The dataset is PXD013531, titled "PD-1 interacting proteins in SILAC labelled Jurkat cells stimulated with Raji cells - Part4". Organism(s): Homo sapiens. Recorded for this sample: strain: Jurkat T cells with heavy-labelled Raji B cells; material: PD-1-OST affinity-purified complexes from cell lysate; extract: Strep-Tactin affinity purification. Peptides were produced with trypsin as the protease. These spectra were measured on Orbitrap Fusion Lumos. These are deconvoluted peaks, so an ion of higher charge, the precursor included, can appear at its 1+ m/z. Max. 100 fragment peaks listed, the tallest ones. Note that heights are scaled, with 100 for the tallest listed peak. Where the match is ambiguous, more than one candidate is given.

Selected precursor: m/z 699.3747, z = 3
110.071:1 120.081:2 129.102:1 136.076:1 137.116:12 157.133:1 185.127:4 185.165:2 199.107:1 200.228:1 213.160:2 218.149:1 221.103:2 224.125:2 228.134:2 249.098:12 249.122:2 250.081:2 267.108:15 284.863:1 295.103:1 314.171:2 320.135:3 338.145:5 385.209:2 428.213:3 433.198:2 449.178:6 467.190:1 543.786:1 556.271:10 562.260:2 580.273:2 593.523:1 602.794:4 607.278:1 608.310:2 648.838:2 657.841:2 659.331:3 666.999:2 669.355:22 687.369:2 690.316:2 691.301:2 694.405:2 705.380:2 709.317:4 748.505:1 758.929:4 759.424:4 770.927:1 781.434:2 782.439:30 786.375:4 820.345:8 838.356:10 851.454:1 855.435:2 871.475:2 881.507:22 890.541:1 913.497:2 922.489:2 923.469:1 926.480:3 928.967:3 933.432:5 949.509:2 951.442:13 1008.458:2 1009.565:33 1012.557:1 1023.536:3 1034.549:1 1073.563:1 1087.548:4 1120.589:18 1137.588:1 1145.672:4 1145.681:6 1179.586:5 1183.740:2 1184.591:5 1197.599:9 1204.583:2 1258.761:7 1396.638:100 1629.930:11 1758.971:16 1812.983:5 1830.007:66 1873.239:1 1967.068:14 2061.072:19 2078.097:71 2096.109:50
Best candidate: EHAELEELK[Label:13C(6)15N(2)]QVLLQNER[Label:13C(6)15N(4)] - confident
Mods: a heavy SILAC label on K9 and a heavy SILAC label on R17 | Elemental formula: C77[13C]12H148N20[15N]6O31 | Theoretical neutral mass: 2095.1029 Da | Mass error: -0.3 ppm | Bond coverage: 16 of 16 | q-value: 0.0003 | Taxon: Homo sapiens | Precursor neutral mass: 2095.102 Da
Identified fragments:
- immonium H, 110.071
- y1, 185.127
- int(VL-CO), 185.165
- int(VL), 213.160
- int(QV), 228.134
- b2-H2O, 249.098
- b2, 267.108
- y2, 314.171
- b3-H2O, 320.135
- b3, 338.145
- y3, 428.213
- b4-H2O, 449.178
- b4, 467.190
- y4, 556.271
- b5-H2O, 562.260
- b5, 580.273
- b10++, 608.310
- b11-H2O++, 648.838
- b11++, 657.841
- y5, 669.355
- b6-H2O, 691.301
- y11++, 694.405
- b12-H2O++, 705.380
- b6, 709.317
- y12++, 758.929
- y12++ M+1, 759.424
- b13++, 770.927
- y6, 782.439
- b7-H2O, 820.345
- b7, 838.356
- y14-NH3++, 871.475
- y7, 881.507
- b8-H2O, 933.432
- b8, 951.442
- y8, 1009.565
- b9, 1087.548
- y9, 1145.672
- b10-H2O, 1197.599
- y10, 1258.761
- y13, 1629.930
- y14, 1758.971
- y15-NH3, 1812.983
- y15, 1830.007
- y16, 1967.068
- precursor, 2096.109